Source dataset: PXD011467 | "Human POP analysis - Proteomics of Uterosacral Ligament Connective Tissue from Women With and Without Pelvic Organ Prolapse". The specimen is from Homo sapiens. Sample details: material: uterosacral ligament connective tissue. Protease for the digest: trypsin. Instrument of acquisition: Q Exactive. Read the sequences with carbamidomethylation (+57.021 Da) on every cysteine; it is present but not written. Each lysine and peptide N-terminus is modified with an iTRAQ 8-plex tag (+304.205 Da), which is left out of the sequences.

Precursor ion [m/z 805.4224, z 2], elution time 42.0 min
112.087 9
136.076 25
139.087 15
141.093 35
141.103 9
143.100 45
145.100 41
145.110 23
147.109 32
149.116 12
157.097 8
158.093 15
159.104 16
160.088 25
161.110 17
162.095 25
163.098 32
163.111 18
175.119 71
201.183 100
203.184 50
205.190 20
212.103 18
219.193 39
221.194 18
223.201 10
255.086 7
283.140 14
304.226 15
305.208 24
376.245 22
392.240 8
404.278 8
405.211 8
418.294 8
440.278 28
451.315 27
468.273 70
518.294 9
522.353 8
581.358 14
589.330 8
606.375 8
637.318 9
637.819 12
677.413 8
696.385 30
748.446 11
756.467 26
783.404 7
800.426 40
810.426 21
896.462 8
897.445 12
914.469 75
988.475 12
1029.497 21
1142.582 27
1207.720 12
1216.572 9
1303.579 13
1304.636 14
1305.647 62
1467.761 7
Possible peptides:
  YLDNPNALTER	0.99
Elemental formula: C63[13C]7H112N19[15N]O23
Calculated monoisotopic mass: 1608.8414 Da
Error: -6.9 ppm
Share of listed intensity explained: 35%
Bond coverage: 8 of 10
From protein: KN motif and ankyrin repeat domain-containing protein 2 (KANK2, Q63ZY3)
Taxon: Homo sapiens
Observed mass: 1608.830 Da
Annotated peaks: {"175.119": "y1", "405.211": "y3", "518.294": "y4", "589.330": "y5", "800.426": "y7", "914.469": "y8", "1029.497": "y9", "1142.582": "y10", "468.273": "b1", "581.358": "b2", "696.385": "b3", "810.426": "b4", "158.093": "y1-NH3", "783.404": "y7-NH3", "896.462": "y8-H2O", "897.445": "y8-NH3", "440.278": "a1", "283.140": "internal PNA", "112.087": "imm(R-NH3)", "136.076": "imm(Y)"}